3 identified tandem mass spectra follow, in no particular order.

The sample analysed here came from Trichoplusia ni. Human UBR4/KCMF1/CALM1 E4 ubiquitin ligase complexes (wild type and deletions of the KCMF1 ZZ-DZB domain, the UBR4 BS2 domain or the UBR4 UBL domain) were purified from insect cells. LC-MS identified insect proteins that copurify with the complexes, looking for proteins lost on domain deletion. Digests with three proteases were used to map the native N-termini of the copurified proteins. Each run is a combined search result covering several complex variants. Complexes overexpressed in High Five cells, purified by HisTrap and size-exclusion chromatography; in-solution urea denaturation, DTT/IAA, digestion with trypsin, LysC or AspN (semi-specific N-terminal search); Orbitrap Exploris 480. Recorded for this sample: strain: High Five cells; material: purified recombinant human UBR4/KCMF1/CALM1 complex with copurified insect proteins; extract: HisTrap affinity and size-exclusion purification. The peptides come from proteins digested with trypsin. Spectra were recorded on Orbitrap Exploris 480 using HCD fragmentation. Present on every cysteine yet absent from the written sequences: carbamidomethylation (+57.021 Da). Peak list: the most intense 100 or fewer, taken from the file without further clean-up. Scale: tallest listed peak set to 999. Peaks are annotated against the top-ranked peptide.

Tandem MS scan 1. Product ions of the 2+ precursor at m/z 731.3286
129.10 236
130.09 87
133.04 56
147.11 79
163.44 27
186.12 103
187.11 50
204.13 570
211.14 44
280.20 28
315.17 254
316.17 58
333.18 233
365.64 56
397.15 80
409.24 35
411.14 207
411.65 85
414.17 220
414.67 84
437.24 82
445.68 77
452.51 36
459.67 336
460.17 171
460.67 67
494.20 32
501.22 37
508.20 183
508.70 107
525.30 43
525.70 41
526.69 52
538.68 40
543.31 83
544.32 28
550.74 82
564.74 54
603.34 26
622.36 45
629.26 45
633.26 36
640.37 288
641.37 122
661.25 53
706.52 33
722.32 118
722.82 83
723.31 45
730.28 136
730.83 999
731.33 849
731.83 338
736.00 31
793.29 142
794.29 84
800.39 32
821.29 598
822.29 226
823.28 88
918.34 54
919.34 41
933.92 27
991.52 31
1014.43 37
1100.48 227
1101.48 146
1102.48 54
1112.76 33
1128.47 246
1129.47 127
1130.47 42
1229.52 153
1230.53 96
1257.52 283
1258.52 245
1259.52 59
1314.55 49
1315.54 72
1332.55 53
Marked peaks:
y1 +K: 147.11
y2 +G: 204.13
y3 +E: 333.18
y5 +PL: 543.31
y6 +P: 640.37
b5: 661.25
b6 +C: 821.29
b6(2+): 411.14
b7 +P: 918.34
b7(2+): 459.67
b8(2+) +P: 508.20
b9 +L: 1128.47
b9(2+): 564.74
b10 +E: 1257.52
b10(2+): 629.26
b11 +G: 1314.55
y1-18: 129.10
y1-17: 130.09
y2-18: 186.12
y2-17: 187.11
y3-18: 315.17
y5-18: 525.30
y6-18: 622.36
a1: 133.04
a5: 633.26
a6: 793.29
a9: 1100.48
a10: 1229.52
parent-17(2+): 722.32
parent(2+): 730.83
internal PL: 211.14
internal PPLE: 437.24
internal PRCS: 501.22
y3-18 13C: 316.17
b6(2+) 13C: 411.65
b7(2+) 13C: 460.17
b7(2+) 13C2: 460.67
b8(2+) 13C: 508.70
y5 13C: 544.32
y6 13C: 641.37
parent-17(2+) 13C: 722.82
parent(2+) 13C: 731.33
parent(2+) 13C2: 731.83
a6 13C: 794.29
b6 13C: 822.29
b7 13C: 919.34
a9 13C: 1101.48
b9 13C: 1129.47
b9 13C2: 1130.47
a10 13C: 1230.53
b10 13C: 1258.52
b10 13C2: 1259.52
b11 13C: 1315.54
Best candidate: CPRCSCPPLEGK with an M+1 precursor
Chance of being right: 99%
Explained intensity: 86% | Protein match: Chromodomain-helicase-DNA-binding protein Mi-2 homolog isoform X1 (LOC113504594, A0A7E5WPT3) | Protein positions: 490-501 | Taxon: Trichoplusia ni | Order not fixed by the main ion series: C1-S5

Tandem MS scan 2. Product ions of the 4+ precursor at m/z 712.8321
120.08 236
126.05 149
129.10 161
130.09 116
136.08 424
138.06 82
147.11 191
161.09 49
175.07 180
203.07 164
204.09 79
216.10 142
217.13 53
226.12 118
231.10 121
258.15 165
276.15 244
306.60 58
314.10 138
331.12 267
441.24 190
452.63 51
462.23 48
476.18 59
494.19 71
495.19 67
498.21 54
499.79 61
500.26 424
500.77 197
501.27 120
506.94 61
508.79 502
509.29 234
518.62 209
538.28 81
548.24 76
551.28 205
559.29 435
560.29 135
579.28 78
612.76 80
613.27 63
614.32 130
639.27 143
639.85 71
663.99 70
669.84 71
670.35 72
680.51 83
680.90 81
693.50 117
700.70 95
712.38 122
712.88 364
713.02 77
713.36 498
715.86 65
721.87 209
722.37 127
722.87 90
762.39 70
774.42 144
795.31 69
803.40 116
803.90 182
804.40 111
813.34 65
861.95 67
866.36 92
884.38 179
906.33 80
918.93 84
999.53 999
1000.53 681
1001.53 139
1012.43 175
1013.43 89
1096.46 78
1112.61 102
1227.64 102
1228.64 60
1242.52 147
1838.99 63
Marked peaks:
y1 +K: 147.11
y2 +E: 276.15
y3 +W: 462.23
y4 +P: 559.29
y6 +SK: 774.42
y8 +PQ: 999.53
y8(2+): 500.26
y9 +I: 1112.61
y10 +D: 1227.64
y10(2+): 614.32
y12(2+) +SQ: 721.87
y13(2+) +Y: 803.40
b2 +DS: 203.07
b6: 639.27
b8 +SS: 813.34
b9 +A: 884.38
b10 +Q: 1012.43
b12 +TE: 1242.52
y1-18: 129.10
y1-17: 130.09
y2-18: 258.15
y5-17: 670.35
y11-17(2+): 669.84
b3-18: 314.10
b9-18: 866.36
b10-17(2+): 498.21
b11-17: 1096.46
b11-18(2+): 548.24
b12-18(2+): 612.76
a2: 175.07
internal SQ: 216.10
internal PQ: 226.12
internal TE: 231.10
internal SQD: 331.12
internal PQSK: 441.24
internal YSQD: 494.19
immonium Y: 136.08
y8(2+) 13C: 500.77
y8(2+) 13C2: 501.27
y4 13C: 560.29
b12-18(2+) 13C: 613.27
y12(2+) 13C: 722.37
y12(2+) 13C2: 722.87
y13(2+) 13C: 803.90
y13(2+) 13C2: 804.40
y8 13C: 1000.53
y8 13C2: 1001.53
b10 13C: 1013.43
y10 13C: 1228.64
Best candidate: DSEGIHSSAQTEYSQDIPQSKPWEK with an M+1 precursor
Chance of being right: 99%
Explained intensity: 66% | Protein match: 5'-AMP-activated protein kinase subunit beta-1 (LOC113497553, A0A7E5VX75) | Protein positions: 187-211 | Taxon: Trichoplusia ni | Order not fixed by the main ion series: D1-S2, E3-H6, T11-E12, S14-Q15, P18-Q19, S20-K21

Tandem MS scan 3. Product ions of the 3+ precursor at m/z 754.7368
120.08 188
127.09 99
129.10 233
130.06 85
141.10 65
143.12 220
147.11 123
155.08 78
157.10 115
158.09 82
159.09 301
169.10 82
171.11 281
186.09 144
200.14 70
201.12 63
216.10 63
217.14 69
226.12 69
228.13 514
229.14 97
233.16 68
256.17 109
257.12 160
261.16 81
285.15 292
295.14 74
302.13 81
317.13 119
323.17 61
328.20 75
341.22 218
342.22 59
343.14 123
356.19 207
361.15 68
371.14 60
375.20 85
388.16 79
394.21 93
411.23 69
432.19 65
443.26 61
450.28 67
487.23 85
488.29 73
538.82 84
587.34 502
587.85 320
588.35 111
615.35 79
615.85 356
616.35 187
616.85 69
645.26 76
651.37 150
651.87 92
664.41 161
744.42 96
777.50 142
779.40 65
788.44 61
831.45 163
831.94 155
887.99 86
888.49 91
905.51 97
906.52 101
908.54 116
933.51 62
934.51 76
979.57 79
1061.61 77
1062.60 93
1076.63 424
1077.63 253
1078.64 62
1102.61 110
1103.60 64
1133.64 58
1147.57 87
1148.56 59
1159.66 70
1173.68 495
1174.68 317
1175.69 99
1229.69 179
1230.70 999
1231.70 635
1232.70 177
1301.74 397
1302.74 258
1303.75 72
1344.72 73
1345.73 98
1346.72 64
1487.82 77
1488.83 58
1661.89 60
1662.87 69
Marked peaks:
y1 +K: 147.11
y3 +FR: 450.28
y5 +TI: 664.41
y6 +L: 777.50
y7 +M: 908.54
y8 +A: 979.57
y9 +P: 1076.63
y9(2+): 538.82
y10 +P: 1173.68
y10(2+): 587.34
y11 +G: 1230.70
y11(2+): 615.85
y12 +A: 1301.74
y12(2+): 651.37
y13 +W: 1487.82
y13(2+): 744.42
y15 +SS: 1661.89
y15(2+): 831.45
y16(2+) +I: 887.99
b2 +VA: 171.11
b3 +N: 285.15
b4 +A: 356.19
b5 +M: 487.23
y1-18: 129.10
a2: 143.12
a4: 328.20
internal GP-28: 127.09
internal PA-28: 141.10
internal GP: 155.08
internal AN-28: 158.09
internal PA: 169.10
internal AN: 186.09
internal IS: 201.12
internal AGP: 226.12
internal IF-28: 233.16
internal ANA: 257.12
internal IF: 261.16
internal NAM: 317.13
internal AGPP: 323.17
internal SSW-18: 343.14
internal SSW: 361.15
internal ANAM: 388.16
internal SSWA: 432.19
immonium F: 120.08
immonium W: 159.09
y10(2+) 13C: 587.85
y10(2+) 13C2: 588.35
y11(2+) 13C: 616.35
y11(2+) 13C2: 616.85
y12(2+) 13C: 651.87
y15(2+) 13C: 831.94
y16(2+) 13C: 888.49
y9 13C: 1077.63
y9 13C2: 1078.64
y10 13C: 1174.68
y10 13C2: 1175.69
y11 13C: 1231.70
y11 13C2: 1232.70
y12 13C: 1302.74
y12 13C2: 1303.75
y13 13C: 1488.83
Best candidate: VANAMISSWAGPPAMLTIFRK with an M+1 precursor
Chance of being right: 99%
Explained intensity: 75% | Protein match: Transcription initiation factor TFIID subunit 2 (LOC113504404, A0A7E5WQ47) | Protein positions: 692-712 | Taxon: Trichoplusia ni | Order not fixed by the main ion series: V1-A2, T17-I18, F19-R20